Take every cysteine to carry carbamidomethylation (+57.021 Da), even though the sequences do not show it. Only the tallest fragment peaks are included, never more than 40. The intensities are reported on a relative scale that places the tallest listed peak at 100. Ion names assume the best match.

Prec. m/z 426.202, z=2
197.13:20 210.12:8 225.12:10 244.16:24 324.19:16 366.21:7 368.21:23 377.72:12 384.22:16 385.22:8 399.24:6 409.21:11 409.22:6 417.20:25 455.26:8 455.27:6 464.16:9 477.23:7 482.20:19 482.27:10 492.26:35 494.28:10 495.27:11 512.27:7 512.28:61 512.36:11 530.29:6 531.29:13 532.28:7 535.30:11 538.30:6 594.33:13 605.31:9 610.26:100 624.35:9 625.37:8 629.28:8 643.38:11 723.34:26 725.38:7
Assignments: 225.12 b(2)-NH3 | 244.16 y(2) | 384.22 y(4)-H3PO4 | 409.22 b(5)-H2O | 417.20 precursor-H2O++ | 455.26 y(5)-H3PO4 | 482.20 y(4) | 512.28 y(6)-H3PO4 | 610.26 y(6) | 625.37 y(7)-H3PO4 | 723.34 y(7)
Best candidate: QLGAGT[Phospho]PK
ID confidence: almost certain
Molecular formula: C33H59N10O14P
Explained intensity: 49%
Cleavages seen: 4 of 7
Taxon: Homo sapiens
Precursor neutral mass: 850.389 Da
Order taken from the database: G3-A4, G5-T6, P7-K8

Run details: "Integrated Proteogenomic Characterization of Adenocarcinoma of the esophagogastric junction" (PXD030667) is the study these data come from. Sample from Homo sapiens. Enzyme: trypsin. These spectra were measured on autoflex.